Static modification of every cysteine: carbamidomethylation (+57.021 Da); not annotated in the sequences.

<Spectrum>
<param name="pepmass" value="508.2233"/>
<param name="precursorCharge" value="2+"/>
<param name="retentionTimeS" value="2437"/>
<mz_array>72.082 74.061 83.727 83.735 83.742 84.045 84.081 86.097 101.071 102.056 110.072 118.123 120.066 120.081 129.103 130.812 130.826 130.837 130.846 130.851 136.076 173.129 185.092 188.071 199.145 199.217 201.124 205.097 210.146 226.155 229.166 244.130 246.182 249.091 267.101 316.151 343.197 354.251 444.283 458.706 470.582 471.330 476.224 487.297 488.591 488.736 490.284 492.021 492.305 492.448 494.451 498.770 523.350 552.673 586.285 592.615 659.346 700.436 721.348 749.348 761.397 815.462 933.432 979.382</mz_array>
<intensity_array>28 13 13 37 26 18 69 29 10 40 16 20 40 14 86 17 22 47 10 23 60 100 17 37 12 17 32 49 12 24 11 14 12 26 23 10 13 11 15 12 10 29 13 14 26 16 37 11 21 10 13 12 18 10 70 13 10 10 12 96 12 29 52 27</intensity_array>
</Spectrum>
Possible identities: {"KDVDGAYM[Oxidation]T": "firm"}
PTMs: oxidation on M8
Formula: C42H66N10O17S
Error: -0.8 ppm
Matched intensity: 31%
Cleavages seen: 5 of 8
Taxon: Homo sapiens
Marked peaks: y1 at 120.066 | y2 at 267.101 | b2 at 244.130 | b3 at 343.197 | b6 at 586.285 | b7 at 749.348 | y1-H2O at 102.056 | y2-H2O at 249.091 | a7 at 721.348 | precursor-CH4SO++ at 476.224 | immonium V at 72.082 | immonium T at 74.061 | immonium K-NH3 at 84.081 | immonium Y at 136.076

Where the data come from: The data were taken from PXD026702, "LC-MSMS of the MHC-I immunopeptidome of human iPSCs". The analysed material came from Homo sapiens. Protease digestion: not performed. Acquisition instrument: Q Exactive HF.